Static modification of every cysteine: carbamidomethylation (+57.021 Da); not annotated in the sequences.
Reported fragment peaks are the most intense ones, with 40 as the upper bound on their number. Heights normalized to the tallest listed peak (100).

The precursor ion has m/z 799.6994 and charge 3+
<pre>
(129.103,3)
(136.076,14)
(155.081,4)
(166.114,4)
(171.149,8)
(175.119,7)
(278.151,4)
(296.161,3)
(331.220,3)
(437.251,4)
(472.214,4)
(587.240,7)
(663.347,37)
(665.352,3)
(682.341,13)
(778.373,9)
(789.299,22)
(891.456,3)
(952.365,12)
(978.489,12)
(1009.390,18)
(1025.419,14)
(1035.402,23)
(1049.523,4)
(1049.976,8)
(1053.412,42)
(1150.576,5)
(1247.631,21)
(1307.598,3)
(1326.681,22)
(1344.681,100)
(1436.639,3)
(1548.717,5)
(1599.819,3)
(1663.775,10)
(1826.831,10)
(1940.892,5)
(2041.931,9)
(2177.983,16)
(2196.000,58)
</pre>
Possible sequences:
- RAEDDSDYTPPTASLDPEVYR 0.99
Mods: none | Formula: C102H153N27O40 | Calculated mass: 2396.0768 Da | Mass error: -0.2 ppm | Matched intensity: 66% | Bonds covered: 14 of 20 | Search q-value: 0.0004
Peak labels:
y1 175.119
y3 437.251
y5 663.347
y6 778.373
y7 891.456
y8 978.489
y9 1049.523
y10 1150.576
y11 1247.631
y12 1344.681
b4 472.214
b5 587.240
b7 789.299
b8 952.365
b9 1053.412
y12-H2O 1326.681
b9-H2O 1035.402
a9 1025.419
int. TPP-H2O 278.151
int. TPP 296.161
Y immonium 136.076

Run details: The sample was taken from Trypanosoma brucei. The study asks which proteins lie close to the flagellar tip protein CARP3, which is needed for social motility and tsetse fly salivary gland colonization in Trypanosoma brucei. Sample details: material: cells; time: bloodstream form. Protease used: trypsin. The peptides were measured on Q Exactive. These are deconvoluted peaks, so an ion of higher charge, the precursor included, can appear at its 1+ m/z.